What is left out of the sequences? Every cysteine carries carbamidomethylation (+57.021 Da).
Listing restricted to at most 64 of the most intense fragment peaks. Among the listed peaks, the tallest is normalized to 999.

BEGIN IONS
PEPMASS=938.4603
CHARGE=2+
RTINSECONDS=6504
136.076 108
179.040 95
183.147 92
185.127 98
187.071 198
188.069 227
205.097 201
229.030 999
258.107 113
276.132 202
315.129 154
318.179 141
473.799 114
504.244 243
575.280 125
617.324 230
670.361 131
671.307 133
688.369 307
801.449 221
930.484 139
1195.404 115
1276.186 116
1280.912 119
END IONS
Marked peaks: {"b2": 185.13, "y1": 205.10, "y2": 276.13, "internal-GEQ": 315.13, "internal-FGL": 318.18, "b5": 504.24, "b6": 617.32, "b7-H2O": 670.36, "b7": 688.37, "b8": 801.45, "b9": 930.48}
Sequence: LADFGLAIEVEGEQQAW (0.99)
Intensity explained: 45%
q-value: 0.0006
From protein: Calcium/calmodulin-dependent protein kinase type II subunit alpha (CAMK2A, Q9UQM7)
Location: 154-170
Taxon: Homo sapiens
Termini: one end was not made by the enzyme
Order taken from the database: L1-A2, D3-G5, V10-Q15

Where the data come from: Organism(s): Homo sapiens. The sample: material: frontal cortex; clinical group: Alzheimer's disease. Digested with trypsin. How were the spectra acquired? On Orbitrap Eclipse, using HCD.